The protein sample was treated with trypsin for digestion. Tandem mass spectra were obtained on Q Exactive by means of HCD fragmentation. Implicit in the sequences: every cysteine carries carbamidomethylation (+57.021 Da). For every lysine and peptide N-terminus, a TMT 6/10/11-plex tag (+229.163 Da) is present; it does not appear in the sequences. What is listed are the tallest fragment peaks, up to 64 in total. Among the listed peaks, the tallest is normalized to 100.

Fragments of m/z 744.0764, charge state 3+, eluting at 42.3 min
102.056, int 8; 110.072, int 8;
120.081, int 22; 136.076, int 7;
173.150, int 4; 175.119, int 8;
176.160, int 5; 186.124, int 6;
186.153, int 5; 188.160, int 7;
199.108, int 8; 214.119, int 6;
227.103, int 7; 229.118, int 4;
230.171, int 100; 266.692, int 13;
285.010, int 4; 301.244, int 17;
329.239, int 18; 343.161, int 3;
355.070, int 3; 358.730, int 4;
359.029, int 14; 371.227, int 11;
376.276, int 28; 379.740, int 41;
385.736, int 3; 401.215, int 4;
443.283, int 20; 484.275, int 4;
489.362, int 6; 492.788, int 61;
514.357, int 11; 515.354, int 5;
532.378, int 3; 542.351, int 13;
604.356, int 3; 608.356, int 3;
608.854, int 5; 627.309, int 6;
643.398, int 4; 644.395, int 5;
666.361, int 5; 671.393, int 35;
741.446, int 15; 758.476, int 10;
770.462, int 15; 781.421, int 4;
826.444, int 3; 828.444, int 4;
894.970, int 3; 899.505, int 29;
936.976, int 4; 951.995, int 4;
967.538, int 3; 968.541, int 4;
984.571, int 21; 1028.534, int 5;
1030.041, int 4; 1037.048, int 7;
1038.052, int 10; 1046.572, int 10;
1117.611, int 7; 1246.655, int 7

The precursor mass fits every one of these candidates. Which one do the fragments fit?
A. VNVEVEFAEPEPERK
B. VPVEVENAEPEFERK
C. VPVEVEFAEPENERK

A
Matched fragment ions of the b and y series: 17 for A, 4 for B and 4 for C.

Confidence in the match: 99%
Assigned peaks: 102.056 (imm E); 120.081 (imm F); 186.124 (internal NV-CO); 199.108 (internal EP-CO); 214.119 (internal NV); 227.103 (internal EP); 229.118 (internal VE); 230.171 (cleaved tag); 266.692 (y(2)++); 301.244 (a(1)); 329.239 (b(1)); 343.161 (internal NVE); 371.227 (y(4)-NH3++); 376.276 (y(1)); 379.740 (y(4)++); 443.283 (b(2)); 484.275 (y(6)-NH3++); 492.788 (y(6)++); 514.357 (a(3)); 515.354 (y(2)-NH3); 532.378 (y(2)); 542.351 (b(3)); 643.398 (a(4)); 644.395 (y(3)-NH3); 666.361 (y(9)++); 671.393 (b(4)); 741.446 (y(4)-NH3); 758.476 (y(4)); 770.462 (b(5)); 899.505 (b(6)); 967.538 (y(6)-NH3); 984.571 (y(6)); 1046.572 (b(7)); 1117.611 (b(8)); 1246.655 (b(9))